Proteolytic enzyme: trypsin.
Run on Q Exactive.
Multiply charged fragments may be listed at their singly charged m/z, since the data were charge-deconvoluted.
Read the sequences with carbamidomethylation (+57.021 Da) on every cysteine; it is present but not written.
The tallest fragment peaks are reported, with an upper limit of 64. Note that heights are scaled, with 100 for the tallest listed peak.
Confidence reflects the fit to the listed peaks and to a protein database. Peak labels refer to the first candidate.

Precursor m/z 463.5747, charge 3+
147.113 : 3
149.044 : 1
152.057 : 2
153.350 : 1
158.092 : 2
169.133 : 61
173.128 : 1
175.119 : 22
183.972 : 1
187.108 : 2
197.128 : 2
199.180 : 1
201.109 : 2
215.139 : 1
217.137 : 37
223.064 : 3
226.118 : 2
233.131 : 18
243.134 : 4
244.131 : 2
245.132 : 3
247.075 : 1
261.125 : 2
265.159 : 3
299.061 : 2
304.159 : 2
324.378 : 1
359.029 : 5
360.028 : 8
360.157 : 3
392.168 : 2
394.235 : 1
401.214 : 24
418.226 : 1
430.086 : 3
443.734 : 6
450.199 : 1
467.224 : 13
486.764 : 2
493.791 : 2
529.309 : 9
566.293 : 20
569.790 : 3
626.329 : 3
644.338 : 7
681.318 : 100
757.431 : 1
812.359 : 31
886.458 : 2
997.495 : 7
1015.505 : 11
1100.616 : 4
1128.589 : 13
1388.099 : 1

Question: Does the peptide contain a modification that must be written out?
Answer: Yes. Present: oxidation on M1.

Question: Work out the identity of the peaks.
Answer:
401.214  y_3
175.119  y_1
233.131  a_2
1128.589  y_9
1015.505  y_8
529.309  y_4
997.495  y_8-H2O
644.338  y_5
443.734  y_7^2
626.329  y_5-H2O
265.159  y_4^2
886.458  y_7
158.092  y_1-NH3
304.159  y_2
197.128  b_2-CH4SO
201.109  y_3^2
261.125  b_2
757.431  y_6

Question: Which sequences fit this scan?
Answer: M(+15.99)IIEELDKPER
Posterior probability: 99%

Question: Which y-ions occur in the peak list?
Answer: y1, y2, y3, y4, y5, y6, y7, y8 and y9.

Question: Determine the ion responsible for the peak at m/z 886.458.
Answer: At m/z 886.458 the ion is y_7, which denotes the last 7 residues (ELDKPER), charge 1+.

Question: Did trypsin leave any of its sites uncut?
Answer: Zero missed sites.

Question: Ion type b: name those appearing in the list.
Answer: b2.